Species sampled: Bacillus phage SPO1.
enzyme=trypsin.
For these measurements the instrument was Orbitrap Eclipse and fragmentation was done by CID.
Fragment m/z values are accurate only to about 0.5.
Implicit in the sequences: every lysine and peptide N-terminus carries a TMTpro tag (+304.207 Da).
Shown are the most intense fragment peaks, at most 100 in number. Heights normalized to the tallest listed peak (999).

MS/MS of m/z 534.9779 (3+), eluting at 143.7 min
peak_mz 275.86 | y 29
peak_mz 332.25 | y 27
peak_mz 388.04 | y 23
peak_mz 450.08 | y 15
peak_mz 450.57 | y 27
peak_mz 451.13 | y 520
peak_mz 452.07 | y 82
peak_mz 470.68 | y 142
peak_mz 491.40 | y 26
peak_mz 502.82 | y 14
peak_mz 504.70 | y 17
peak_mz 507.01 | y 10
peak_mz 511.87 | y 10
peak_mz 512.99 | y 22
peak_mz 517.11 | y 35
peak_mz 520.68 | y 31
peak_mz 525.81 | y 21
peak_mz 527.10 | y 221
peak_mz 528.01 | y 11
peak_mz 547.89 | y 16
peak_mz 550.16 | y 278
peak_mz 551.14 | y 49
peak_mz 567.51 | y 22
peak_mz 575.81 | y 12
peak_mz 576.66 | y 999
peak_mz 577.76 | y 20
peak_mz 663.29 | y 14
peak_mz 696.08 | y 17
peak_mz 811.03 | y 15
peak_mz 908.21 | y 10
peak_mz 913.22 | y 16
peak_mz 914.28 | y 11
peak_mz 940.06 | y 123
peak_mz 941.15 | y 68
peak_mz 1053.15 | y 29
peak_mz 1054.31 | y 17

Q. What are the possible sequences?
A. DYIDELVK
Chance of being right: 0.99

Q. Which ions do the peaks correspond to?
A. 332.25 [y3(2+)], 451.13 [y1], 452.07 [y1+i], 470.68 [b5(2+)], 527.10 [b6(2+)], 550.16 [y2], 551.14 [y2+i], 567.51 [b7-18(2+)], 576.66 [b7(2+)], 940.06 [b5], 941.15 [b5+i], 1053.15 [b6], 1054.31 [b6+i]

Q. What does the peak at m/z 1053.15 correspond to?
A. You are looking at b6 at m/z 1053.15, which corresponds to the first 6 residues (DYIDEL), charge 1+.

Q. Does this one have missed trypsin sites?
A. No, none.

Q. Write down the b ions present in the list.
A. b5, b6 and b7.

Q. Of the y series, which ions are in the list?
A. y1, y2 and y3.